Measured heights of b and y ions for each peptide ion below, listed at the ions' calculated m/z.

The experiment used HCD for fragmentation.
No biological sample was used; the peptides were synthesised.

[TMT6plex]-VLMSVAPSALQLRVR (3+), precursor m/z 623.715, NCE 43
660.3952/100 (b4+),329.2386/84 (b1+),442.3227/72 (b2+),175.1190/70 (y1+)
573.3632/56 (b3+),520.3222/41 (y9++),759.4636/32 (b5+),830.5007/23 (b6+)
1039.6371/18 (y9+),274.1874/16 (y2+),555.8408/16 (y10++),770.9532/11 (y14++)
648.8909/7 (y12++),671.4311/7 (y5+),714.4112/7 (y13++),392.7612/6 (y6++)
428.2798/6 (y7++),543.3726/6 (y4+),784.5152/6 (y6+),942.5844/6 (y8+)
1110.6742/6 (y10+),336.2192/5 (y5++),430.2885/5 (y3+),272.1899/4 (y4++)
471.7958/4 (y8++),605.3749/4 (y11++),798.4789/4 (b13++),855.5523/4 (y7+)
848.0131/2 (b14++),215.6479/1 (y3++),927.5535/1 (b7+),1209.7427/1 (y11+)
1296.7747/1 (y12+)

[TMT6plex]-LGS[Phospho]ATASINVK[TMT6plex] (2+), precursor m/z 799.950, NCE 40
376.2757/100 (y1+),343.2543/61 (b1+),589.3871/46 (y3+),400.2757/35 (b2+)
475.3441/29 (y2+),789.5032/19 (y5+),702.4711/13 (y4+),860.5403/12 (y6+)
961.5880/7 (y7+),1032.6251/4 (y8+)

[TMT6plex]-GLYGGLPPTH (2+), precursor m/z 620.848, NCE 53
156.0768/100 (y1+),620.3605/71 (b4+),677.3820/69 (b5+),400.2757/65 (b2+)
287.1917/55 (b1+),563.3391/42 (b3+),257.1244/14 (y2+),354.1772/8 (y3+)
451.2299/3 (y4+),790.4661/2 (b6+)

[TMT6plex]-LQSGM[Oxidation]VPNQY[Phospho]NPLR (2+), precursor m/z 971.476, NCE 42
343.2543/100 (b1+),175.1190/66 (y1+),471.3128/63 (b2+),615.3663/48 (b4+)
385.2558/46 (y3+),1081.4827/44 (y8+),558.3448/24 (b3+),762.4017/17 (b5+)
499.2987/15 (y4+),861.4702/12 (b6+),1180.5510/10 (y9+),288.2030/5 (y2+)
742.3284/5 (y5+),870.3870/4 (y6+),541.2449/2 (y8++)

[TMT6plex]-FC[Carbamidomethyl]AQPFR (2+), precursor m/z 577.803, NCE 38
175.1190/100 (y1+),736.3650/57 (b4+),608.3064/37 (b3+),537.2693/35 (b2+)
377.2386/26 (b1+),419.2401/26 (y3+),778.3665/15 (y6+),618.3358/8 (y5+)
980.4861/7 (b6+),547.2987/4 (y4+),322.1874/3 (y2+),833.4177/2 (b5+)

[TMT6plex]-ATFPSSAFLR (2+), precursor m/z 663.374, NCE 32
777.4254/100 (y7+),175.1190/96 (y1+),1025.5415/88 (y9+),549.3234/84 (b3+)
891.4774/83 (b7+),1038.5458/72 (b8+),301.2073/67 (b1+),402.2550/53 (b2+)
924.4938/46 (y8+),1151.6299/40 (b9+),820.4402/27 (b6+),733.4082/16 (b5+)
288.2030/8 (y2+),680.3726/7 (y6+),506.3085/6 (y4+),593.3406/6 (y5+)
435.2714/5 (y3+),646.3762/3 (b4+),389.2163/2 (y7++)

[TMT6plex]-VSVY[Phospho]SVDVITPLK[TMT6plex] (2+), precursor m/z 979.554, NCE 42
586.4125/100 (y3+),376.2757/77 (y1+),329.2386/67 (b1+),416.2707/56 (b2+)
1059.4961/45 (b7+),687.4603/36 (y4+),515.3391/30 (b3+),758.3687/16 (b4+)
489.3598/11 (y2+),845.4008/11 (b5+),1158.5646/11 (b8+),800.5443/10 (y5+)
944.4692/8 (b6+),899.6127/7 (y6+),1014.6396/4 (y7+),1271.6486/4 (b9+)
1200.7401/2 (y9+)